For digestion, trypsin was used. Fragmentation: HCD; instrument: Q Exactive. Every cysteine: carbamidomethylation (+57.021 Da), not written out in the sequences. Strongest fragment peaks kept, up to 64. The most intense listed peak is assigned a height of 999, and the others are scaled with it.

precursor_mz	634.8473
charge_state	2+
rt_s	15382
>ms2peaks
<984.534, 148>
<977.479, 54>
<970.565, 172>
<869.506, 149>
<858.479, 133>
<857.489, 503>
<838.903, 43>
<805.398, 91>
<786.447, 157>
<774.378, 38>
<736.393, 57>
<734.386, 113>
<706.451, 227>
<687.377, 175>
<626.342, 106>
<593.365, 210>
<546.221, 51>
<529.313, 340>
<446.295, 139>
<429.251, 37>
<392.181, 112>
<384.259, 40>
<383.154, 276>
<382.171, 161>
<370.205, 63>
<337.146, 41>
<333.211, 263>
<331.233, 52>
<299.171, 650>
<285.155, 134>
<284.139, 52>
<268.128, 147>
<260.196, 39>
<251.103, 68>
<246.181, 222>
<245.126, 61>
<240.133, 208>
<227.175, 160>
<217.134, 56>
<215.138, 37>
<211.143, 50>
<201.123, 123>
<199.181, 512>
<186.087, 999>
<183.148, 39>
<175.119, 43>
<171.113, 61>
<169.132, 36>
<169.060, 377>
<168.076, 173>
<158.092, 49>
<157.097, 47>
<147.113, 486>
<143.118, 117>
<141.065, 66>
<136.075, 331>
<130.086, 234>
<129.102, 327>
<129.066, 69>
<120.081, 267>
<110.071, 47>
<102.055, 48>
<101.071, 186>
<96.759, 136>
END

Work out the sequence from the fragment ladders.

Charge 2+ and m/z 634.8473 put the neutral mass of the precursor at 1267.680 Da.

y ions, from the C-terminus, starting at water plus a proton (19.018):
y1 147.113: +128.095 = K
y2 246.181: +99.068 = V
y3 333.211: +87.030 = S
y4 446.295: +113.084 = L/I
y5 593.365: +147.070 = F
y6 706.451: +113.086 = L/I
y7 869.506: +163.055 = Y
y8 984.534: +115.028 = D
How far from the last y ion to MH+? 284.15 = a mass that would fit Q + R

Start at 1.007 (a proton) and follow the b series from the N-terminus:
b2 186.087: +185.080 = a mass that would fit A + N, or G + Q
b3 285.155: +99.068 = V

The steps fix <185.080>VDYLFLSVK, where a mass stands for residues that they leave open. I and L are not distinguished.

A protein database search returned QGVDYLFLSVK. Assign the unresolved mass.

The gap of 185.080 is QG, calculated 185.080.
Calculated mass 1267.681 Da; observed 1267.680 Da.

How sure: secure
Peak assignments: 101.071 is a1; 120.081 is immonium F; 129.102 is y1-H2O; 130.086 is y1-NH3; 136.075 is immonium Y; 147.113 is y1; 157.097 is int GV; 158.092 is a2; 168.076 is b2-H2O; 169.060 is b2-NH3; 186.087 is b2; 201.123 is int LS; 246.181 is y2; 268.128 is b3-NH3; 285.155 is b3; 333.211 is y3; 382.171 is b4-H2O; 383.154 is b4-NH3; 392.181 is int DYL; 446.295 is y4; 546.221 is b5-NH3; 593.365 is y5; 706.451 is y6; 869.506 is y7; 984.534 is y8
Another precursor seems to contribute: GQLIAVSAPWVK, 2+, precursor 634.87. Ions: 299.171 is b3; 529.313 is y4; 687.377 is y6; 786.447 is y7; 857.489 is y8; 970.565 is y9